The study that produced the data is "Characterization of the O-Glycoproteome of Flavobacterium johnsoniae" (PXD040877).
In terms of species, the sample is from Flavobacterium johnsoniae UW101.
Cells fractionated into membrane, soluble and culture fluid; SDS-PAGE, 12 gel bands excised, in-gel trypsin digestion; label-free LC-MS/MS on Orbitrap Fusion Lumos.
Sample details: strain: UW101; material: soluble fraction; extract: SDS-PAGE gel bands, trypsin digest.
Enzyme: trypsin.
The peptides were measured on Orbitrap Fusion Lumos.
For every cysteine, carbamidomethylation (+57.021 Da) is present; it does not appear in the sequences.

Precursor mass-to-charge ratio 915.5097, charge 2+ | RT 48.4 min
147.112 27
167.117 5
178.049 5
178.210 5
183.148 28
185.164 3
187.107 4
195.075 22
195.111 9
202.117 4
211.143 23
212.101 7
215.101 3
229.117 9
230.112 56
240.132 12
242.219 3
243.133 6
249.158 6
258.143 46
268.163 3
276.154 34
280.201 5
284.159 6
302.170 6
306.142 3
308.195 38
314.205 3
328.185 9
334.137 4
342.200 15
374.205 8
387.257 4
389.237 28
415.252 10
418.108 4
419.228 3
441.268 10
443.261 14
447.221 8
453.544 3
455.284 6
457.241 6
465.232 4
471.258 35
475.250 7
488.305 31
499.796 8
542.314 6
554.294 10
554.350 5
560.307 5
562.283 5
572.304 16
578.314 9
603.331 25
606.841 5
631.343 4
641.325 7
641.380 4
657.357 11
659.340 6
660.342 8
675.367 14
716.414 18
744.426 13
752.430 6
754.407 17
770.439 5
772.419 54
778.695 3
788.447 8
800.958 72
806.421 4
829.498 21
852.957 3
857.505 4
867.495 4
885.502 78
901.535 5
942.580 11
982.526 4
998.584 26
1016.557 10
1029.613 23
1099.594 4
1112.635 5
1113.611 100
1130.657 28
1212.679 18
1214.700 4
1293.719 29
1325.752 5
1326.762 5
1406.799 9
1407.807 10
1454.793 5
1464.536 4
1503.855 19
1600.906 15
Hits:
- TQPPLYTSLIIDVLEK (confidence 99%)
Chemical formula: C85H140N18O26; Monoisotopic mass: 1829.0186 Da; Mass error: -7.5 ppm; Matched intensity: 52%; Cleavages seen: 14 of 15; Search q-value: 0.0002; Protein: Candidate alpha,alpha-trehalase Glycoside hydrolase family 37 (Fjoh_1262, A5FKH1); Location: 247-262; Protein's organism: Flavobacterium johnsoniae
Marked peaks: 147.112 y(1); 276.154 y(2); 389.237 y(3); 488.305 y(4); 603.331 y(5); 716.414 y(6); 829.498 y(7); 942.580 y(8); 1029.613 y(9); 1130.657 y(10); 1293.719 y(11); 1406.799 y(12); 1503.855 y(13); 752.430 y(13)(2+); 1600.906 y(14); 800.958 y(14)(2+); 230.112 b(2); 258.143 y(2)-18; 212.101 b(2)-18; 202.117 a(2); 284.159 internal-TSL-18; 302.170 internal-TSL; 308.195 internal-PPL; 314.205 internal-SLI; 328.185 internal-IDV; 342.200 internal-IID; 374.205 internal-PLY; 415.252 internal-TSLI; 441.268 internal-IIDV; 455.284 internal-LIID; 465.232 internal-LYTS; 471.258 internal-PPLY; 475.250 internal-PLYT; 562.283 internal-PLYTS; 572.304 internal-PPLYT; 659.340 internal-PPLYTS; 675.367 internal-PLYTSL; 1407.807 y(12) isotope